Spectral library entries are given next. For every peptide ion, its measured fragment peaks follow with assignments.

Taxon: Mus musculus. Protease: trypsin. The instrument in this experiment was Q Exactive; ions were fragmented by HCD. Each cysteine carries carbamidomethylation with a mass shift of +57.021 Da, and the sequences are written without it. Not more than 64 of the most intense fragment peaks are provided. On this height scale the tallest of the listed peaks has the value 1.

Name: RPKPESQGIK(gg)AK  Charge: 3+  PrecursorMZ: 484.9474
(101.071,0.147)[Q immonium] (105.066,0.074) (110.071,0.451) (115.051,0.232) (129.102,0.997)[y1-H2O] (130.086,0.293)[y1-NH3] (141.102,0.182) (147.112,0.582)[y1] (173.092,0.180) (175.119,0.162)
(218.150,0.192)[y2] (226.155,0.185)[PK internal] (227.103,0.159)[PE internal] (243.145,0.069) (250.119,0.158) (254.161,0.637)[b2] (274.186,0.747) (295.673,0.133)[b5-H2O++] (304.679,0.160)[b5++] (314.183,0.170)[K(gg)A internal]
(319.709,0.070) (332.877,0.068) (334.197,0.077) (348.196,0.192)[b6++] (354.178,0.165) (356.709,0.238) (372.834,0.083) (372.876,0.180) (382.256,0.258)[b3] (394.709,0.122)
(399.734,0.070) (403.714,0.176)[b7-NH3++] (408.858,0.185) (412.225,0.236)[b7++] (418.211,0.082) (420.224,0.084) (434.251,0.143) (445.511,0.295) (446.935,0.268) (448.732,0.217)
(456.778,0.149) (459.934,0.073) (460.290,0.506)[y3] (465.942,0.872) (470.279,0.069) (473.268,0.199) (476.754,0.344) (477.244,0.146) (478.946,0.482)[precursor-H2O+++] (479.274,1.000)[precursor-NH3+++]
(493.290,0.217) (573.373,0.235)[y4] (600.306,0.263) (608.351,0.159)[b5] (630.393,0.851)[y5] (669.903,0.070) (670.397,0.187) (674.323,0.067) (679.308,0.125) (692.367,0.209)
(741.426,0.121)[y6-NH3] (758.434,0.172) (845.488,0.261)[y7] (880.459,0.157)[b8]
Match confidence: high, 99%

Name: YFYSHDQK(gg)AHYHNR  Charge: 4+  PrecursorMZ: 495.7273
(137.079,0.102) (147.113,0.071) (169.134,0.071) (175.119,0.313)[y1] (180.101,0.065) (197.129,0.334) (200.104,0.061) (201.124,0.079) (212.104,0.067) (223.106,0.097)
(225.097,0.088)[SH internal] (233.132,0.079) (257.124,0.112) (283.144,1.000)[a2] (311.139,0.122)[b2] (385.150,0.080) (426.220,0.281)[y3] (430.173,0.109) (430.227,0.108) (473.894,0.891)[y10+++]
(488.291,0.227) (493.247,0.079) (502.902,0.752)[y11+++] (520.261,0.091)[y7++] (549.237,0.133) (551.259,0.113) (551.581,0.082) (557.256,0.767)[y12+++] (558.267,0.083) (575.780,0.253)[y8-NH3++]
(589.283,0.287)[y4] (606.277,0.600)[y13+++] (606.949,0.256) (612.794,0.091) (613.284,0.320) (641.808,0.564)[y9++] (643.365,0.311) (710.334,0.366)[y10++] (726.344,0.217)[y5] (730.418,0.268)
(730.850,0.081) (752.410,0.089) (753.848,0.411)[y11++] (754.348,0.422)[y11++ 13C] (797.377,0.085)[y6]
Match confidence: high, 99%

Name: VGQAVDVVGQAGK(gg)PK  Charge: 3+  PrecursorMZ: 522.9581
(110.071,0.040) (115.050,0.039) (129.065,0.081)[AG internal] (129.102,0.242)[a2] (136.075,0.136) (147.113,0.134)[y1] (157.097,0.205)[b2] (169.060,0.112) (171.113,0.047)[AV internal] (174.124,0.106)
(175.118,0.044) (186.087,0.478)[GQ internal] (215.102,0.133)[VD internal] (216.113,0.080) (226.155,0.124)[y2-H2O] (244.165,0.858)[y2] (257.124,0.276)[GQA internal] (271.140,0.077) (285.155,0.303)[b3] (286.138,0.170)[AVD internal]
(300.166,0.075)[GK(gg) internal] (311.172,0.040) (314.172,0.113)[VDV internal] (328.199,0.076)[a4] (335.182,0.038) (339.165,0.070)[b4-NH3] (356.191,0.260)[b4] (357.211,0.109) (362.708,0.215) (363.202,0.091)[y6-NH3++]
(371.202,0.280)[AGK(gg) internal] (382.705,0.093) (385.207,0.207)[AVDV internal] (410.239,0.046) (436.181,0.045) (453.208,0.087) (455.259,0.116)[b5] (471.218,0.071) (482.235,0.083) (484.275,0.099)
(486.303,0.083)[y3] (539.256,0.045) (542.292,0.043)[a6] (543.325,0.667)[y4] (545.319,0.047) (552.277,0.111)[b6-H2O] (553.260,0.046)[b6-NH3] (556.283,0.194) (570.288,0.499)[b6] (614.361,0.988)[y5]
(624.338,0.092) (641.362,0.073)[a7] (651.342,0.045)[b7-H2O] (652.331,0.132)[b7-NH3] (655.351,0.083) (669.356,0.443)[b7] (697.400,0.085) (708.376,0.045) (725.396,0.104)[y6-NH3] (742.418,0.163)[y6]
(782.409,0.173)[y7-NH3] (799.440,1.000)[y7] (898.509,0.295)[y8] (1112.601,0.184)[y10]
Match confidence: high, 99%

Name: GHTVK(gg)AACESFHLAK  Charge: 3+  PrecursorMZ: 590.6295
(122.071,0.097) (129.102,0.612)[y1-H2O] (130.086,0.128)[y1-NH3] (143.081,0.137)[AA internal] (147.113,0.220)[y1] (167.093,0.378)[a2] (175.119,0.104) (178.062,0.170) (195.088,1.000)[b2] (218.150,0.352)[y2]
(251.150,0.181)[HL internal] (278.125,0.118)[b3-H2O] (285.133,0.117)[FH internal] (296.137,0.328)[b3] (331.234,0.195)[y3] (412.231,0.131) (688.342,0.130)[y11++] (702.388,0.487)[y6] (712.346,0.353) (731.728,0.136)
(831.437,0.414)[y7] (926.436,0.324) (991.469,0.449)[y8] (1062.500,0.132)[y9] (1133.542,0.191)[y10]
Match confidence: high, 99%